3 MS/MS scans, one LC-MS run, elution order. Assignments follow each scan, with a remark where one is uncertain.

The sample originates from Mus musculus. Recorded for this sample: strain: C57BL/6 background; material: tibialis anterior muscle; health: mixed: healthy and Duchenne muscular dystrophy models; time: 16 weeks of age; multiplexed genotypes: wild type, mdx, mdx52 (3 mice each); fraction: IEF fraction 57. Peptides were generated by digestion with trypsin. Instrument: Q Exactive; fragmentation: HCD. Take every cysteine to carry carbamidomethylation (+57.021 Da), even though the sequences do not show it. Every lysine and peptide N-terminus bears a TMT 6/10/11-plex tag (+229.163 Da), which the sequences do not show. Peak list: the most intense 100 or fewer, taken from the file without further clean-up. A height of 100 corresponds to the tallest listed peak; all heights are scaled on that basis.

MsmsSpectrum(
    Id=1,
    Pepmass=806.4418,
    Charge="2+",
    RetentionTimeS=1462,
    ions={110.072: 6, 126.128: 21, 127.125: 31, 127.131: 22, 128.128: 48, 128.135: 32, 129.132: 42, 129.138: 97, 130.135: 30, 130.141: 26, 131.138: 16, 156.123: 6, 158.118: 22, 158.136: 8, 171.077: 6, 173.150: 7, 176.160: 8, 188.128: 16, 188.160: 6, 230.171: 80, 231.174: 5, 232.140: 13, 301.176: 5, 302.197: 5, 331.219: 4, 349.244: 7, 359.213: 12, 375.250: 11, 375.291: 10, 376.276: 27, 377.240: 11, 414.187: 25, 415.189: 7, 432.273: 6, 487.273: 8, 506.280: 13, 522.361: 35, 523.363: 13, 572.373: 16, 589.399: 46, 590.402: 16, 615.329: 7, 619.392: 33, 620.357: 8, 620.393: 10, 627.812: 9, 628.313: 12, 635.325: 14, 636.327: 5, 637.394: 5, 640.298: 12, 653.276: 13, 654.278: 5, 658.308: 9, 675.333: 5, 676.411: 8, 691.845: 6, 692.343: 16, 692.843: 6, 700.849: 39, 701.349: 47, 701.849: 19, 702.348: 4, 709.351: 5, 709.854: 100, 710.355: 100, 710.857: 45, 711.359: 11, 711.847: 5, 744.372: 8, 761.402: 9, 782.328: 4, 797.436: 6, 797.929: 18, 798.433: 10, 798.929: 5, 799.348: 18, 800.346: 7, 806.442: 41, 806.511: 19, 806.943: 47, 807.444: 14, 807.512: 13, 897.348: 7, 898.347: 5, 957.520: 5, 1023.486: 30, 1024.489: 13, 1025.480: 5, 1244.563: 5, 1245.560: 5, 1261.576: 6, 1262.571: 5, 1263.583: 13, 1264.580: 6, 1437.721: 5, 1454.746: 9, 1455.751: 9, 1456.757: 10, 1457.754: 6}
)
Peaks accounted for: no assignments
Likeliest peptide: not identified

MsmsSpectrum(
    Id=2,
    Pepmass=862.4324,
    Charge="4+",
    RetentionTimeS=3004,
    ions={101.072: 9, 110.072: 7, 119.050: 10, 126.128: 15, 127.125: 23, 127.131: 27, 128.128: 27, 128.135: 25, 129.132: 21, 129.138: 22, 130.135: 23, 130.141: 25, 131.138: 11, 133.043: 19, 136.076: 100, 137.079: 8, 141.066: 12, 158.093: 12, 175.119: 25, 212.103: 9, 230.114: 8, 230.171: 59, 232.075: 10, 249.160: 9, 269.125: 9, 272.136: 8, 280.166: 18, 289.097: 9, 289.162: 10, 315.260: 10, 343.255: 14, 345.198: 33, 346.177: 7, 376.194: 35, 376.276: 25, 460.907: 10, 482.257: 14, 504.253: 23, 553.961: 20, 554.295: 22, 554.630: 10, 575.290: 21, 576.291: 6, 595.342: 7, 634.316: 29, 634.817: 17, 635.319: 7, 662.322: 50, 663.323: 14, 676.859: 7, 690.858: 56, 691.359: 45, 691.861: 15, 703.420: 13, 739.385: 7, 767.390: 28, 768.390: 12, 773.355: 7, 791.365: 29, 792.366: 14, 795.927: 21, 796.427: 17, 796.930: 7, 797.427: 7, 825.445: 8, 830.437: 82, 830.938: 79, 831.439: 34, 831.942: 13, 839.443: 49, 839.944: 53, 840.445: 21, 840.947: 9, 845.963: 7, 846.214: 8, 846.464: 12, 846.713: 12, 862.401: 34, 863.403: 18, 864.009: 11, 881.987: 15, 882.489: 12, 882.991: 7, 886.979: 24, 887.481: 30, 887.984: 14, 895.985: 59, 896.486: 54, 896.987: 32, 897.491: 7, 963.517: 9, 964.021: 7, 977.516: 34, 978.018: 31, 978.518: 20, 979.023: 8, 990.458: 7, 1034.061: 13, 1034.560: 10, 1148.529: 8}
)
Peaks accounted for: y1 +R 175.119 | y2 +N 289.162 | y3 +S 376.194 | y4 +Q 504.253 | y5 +A 575.290 | y6 +S 662.322 | y7 +E 791.365 | y9 +QA 990.458 | y11 +GT 1148.529 | b1 +D 345.198 | b2 +H 482.257 | b3 +L 595.342 | b5 +GD 767.390 | b9^2 634.316 | b10^2 +L 690.858 | b10^3 460.907 | b11^2 +P 739.385 | b12^2 +L 795.927 | b13^2 +S 839.443 | b14^2 +L 895.985 | b15^2 +Y 977.516 | b16^2 +L 1034.061 | y1-NH3 158.093 | y2-NH3 272.136 | y7-H2O 773.355 | b13-H2O^2 830.437 | b14-H2O^2 886.979 | TQ-H2O internal 212.103 | TQ internal 230.114 | CA internal 232.075 | CAG internal 289.097 | immonium Q 101.072 | immonium H 110.072 | immonium C(cam) 133.043 | immonium Y 136.076 | cleaved tag 230.171 | tag reporter 126.128 | tag reporter 127.125 | tag reporter 127.131 | tag reporter 128.128 | tag reporter 128.135 | tag reporter 129.132 | tag reporter 129.138 | tag reporter 130.135 | tag reporter 130.141 | tag reporter 131.138 | immonium Y iso1 137.079 | y5 iso1 576.291 | b9^2 iso1 634.817 | b9^2 iso2 635.319 | y6 iso1 663.323 | b10^2 iso1 691.359 | b10^2 iso2 691.861 | b5 iso1 768.390 | y7 iso1 792.366 | b12^2 iso1 796.427 | b12^2 iso2 796.930 | b12^2 iso3 797.427 | b13-H2O^2 iso1 830.938 | b13-H2O^2 iso2 831.439 | b13-H2O^2 iso3 831.942 | b13^2 iso1 839.944 | b13^2 iso2 840.445 | b13^2 iso3 840.947 | b14-H2O^2 iso1 887.481 | b14-H2O^2 iso2 887.984 | b14^2 iso1 896.486 | b14^2 iso2 896.987 | b14^2 iso3 897.491 | b15^2 iso1 978.018 | b15^2 iso2 978.518 | b15^2 iso3 979.023 | b16^2 iso1 1034.560
Likeliest peptide: DHLGDNRTELPLSLYLCAGTQAESAQSNR isolated at M+1 [99%]
Matched intensity: 84% | Protein's organism: Mus musculus

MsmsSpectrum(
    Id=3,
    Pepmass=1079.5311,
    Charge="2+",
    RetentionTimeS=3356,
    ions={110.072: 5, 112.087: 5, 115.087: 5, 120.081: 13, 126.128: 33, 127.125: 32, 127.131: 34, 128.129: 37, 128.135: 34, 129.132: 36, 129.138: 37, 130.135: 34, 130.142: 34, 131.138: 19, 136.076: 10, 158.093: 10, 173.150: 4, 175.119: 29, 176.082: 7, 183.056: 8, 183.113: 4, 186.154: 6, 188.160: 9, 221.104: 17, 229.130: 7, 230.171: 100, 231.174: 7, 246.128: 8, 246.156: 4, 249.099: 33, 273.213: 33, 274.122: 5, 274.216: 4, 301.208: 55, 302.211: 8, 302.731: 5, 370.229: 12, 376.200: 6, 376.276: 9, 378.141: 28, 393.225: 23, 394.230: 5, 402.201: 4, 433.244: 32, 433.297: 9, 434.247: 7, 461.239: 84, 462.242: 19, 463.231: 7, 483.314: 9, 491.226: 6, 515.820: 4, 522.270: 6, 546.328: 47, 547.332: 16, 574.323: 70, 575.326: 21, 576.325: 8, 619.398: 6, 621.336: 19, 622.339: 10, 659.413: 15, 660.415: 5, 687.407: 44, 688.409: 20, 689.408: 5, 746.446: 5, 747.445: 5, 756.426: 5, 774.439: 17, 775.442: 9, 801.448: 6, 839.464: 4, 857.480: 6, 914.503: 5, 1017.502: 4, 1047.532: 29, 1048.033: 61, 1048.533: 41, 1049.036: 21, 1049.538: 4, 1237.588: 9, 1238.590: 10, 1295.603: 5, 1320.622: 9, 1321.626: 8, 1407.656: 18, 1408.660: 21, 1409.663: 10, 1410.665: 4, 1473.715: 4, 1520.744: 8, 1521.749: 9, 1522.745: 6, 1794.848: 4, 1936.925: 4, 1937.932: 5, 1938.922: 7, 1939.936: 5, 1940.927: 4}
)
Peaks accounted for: y1 +R 175.119 | y2 +A 246.156 | y3 +F 393.225 | y4 +E 522.270 | y5 +V 621.336 | y9 1017.502 | y11 +GY 1237.588 | b1 +A 301.208 | b2 +C 461.239 | b3 +L 574.323 | b4 +I 687.407 | b5 +S 774.439 | y1-NH3 158.093 | y2-NH3 229.130 | y3-NH3 376.200 | y12-CH4SO 1320.622 | y13-CH4SO 1407.656 | y14-CH4SO 1520.744 | b5-H2O 756.426 | b6-CH4SO 857.480 | b7-CH4SO 914.503 | a1 273.213 | a2 433.244 | a3 546.328 | a4 659.413 | a5 746.446 | precursor-CH4SO^2 1047.532 | CL-CO internal 246.128 | CL internal 274.122 | immonium R-NH3 112.087 | immonium F 120.081 | immonium Y 136.076 | cleaved tag 230.171 | tag reporter 126.128 | tag reporter 127.125 | tag reporter 127.131 | tag reporter 128.129 | tag reporter 128.135 | tag reporter 129.132 | tag reporter 129.138 | tag reporter 130.135 | tag reporter 130.142 | tag reporter 131.138 | cleaved tag iso1 231.174 | a1 iso1 274.216 | b1 iso1 302.211 | y3 iso1 394.230 | a2 iso1 434.247 | b2 iso1 462.242 | a3 iso1 547.332 | b3 iso1 575.326 | b3 iso2 576.325 | y5 iso1 622.339 | a4 iso1 660.415 | b4 iso1 688.409 | b4 iso2 689.408 | b5 iso1 775.442 | precursor-CH4SO^2 iso1 1048.033 | precursor-CH4SO^2 iso2 1048.533 | precursor-CH4SO^2 iso3 1049.036 | y11 iso1 1238.590 | y12-CH4SO iso1 1321.626 | y13-CH4SO iso1 1408.660 | y13-CH4SO iso2 1409.663 | y13-CH4SO iso3 1410.665 | y14-CH4SO iso1 1521.749 | y14-CH4SO iso2 1522.745
Likeliest peptide: ACLISM[Oxidation]GYD[Dehydrated]LGEVEFAR [90%]
Matched intensity: 85% | Protein's organism: Mus musculus